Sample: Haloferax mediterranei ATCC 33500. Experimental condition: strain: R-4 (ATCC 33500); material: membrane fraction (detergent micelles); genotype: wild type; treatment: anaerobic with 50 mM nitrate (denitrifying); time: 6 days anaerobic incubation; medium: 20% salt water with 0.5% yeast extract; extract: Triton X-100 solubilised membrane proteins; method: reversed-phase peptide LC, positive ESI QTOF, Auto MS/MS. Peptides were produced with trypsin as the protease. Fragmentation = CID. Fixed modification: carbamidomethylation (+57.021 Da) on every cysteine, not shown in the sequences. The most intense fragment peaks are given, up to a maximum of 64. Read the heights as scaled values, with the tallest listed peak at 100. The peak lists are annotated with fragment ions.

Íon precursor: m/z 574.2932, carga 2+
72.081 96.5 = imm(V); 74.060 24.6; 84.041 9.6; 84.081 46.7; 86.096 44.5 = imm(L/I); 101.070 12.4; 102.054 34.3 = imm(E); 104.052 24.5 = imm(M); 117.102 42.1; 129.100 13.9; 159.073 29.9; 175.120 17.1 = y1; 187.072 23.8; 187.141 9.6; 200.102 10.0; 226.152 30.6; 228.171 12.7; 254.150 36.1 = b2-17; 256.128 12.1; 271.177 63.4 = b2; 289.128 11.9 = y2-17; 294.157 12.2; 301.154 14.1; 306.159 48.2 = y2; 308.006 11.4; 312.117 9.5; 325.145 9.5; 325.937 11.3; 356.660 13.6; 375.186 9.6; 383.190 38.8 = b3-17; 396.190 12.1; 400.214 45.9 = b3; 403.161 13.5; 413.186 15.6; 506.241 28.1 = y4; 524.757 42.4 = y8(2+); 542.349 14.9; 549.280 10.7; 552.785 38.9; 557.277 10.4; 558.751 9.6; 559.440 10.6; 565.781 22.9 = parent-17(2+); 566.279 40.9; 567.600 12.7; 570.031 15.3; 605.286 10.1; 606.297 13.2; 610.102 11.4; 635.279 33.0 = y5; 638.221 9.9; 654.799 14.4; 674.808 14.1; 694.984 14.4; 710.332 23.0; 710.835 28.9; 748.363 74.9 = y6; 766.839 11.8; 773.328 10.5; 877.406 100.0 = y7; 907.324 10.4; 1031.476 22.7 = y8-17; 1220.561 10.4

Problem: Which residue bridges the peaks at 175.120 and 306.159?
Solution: The peaks are 131.039 apart, matching methionine (M) with residue mass 131.040.

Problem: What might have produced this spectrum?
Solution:
#1 VK[Carbamyl]EIEAEMR (90%)

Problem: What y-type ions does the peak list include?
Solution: y1, y2, y4, y5, y6, y7 and y8.

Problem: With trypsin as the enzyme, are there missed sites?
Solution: There are none.

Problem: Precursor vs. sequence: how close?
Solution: Calculated m/z 574.2924 implies an error of +1.3 ppm.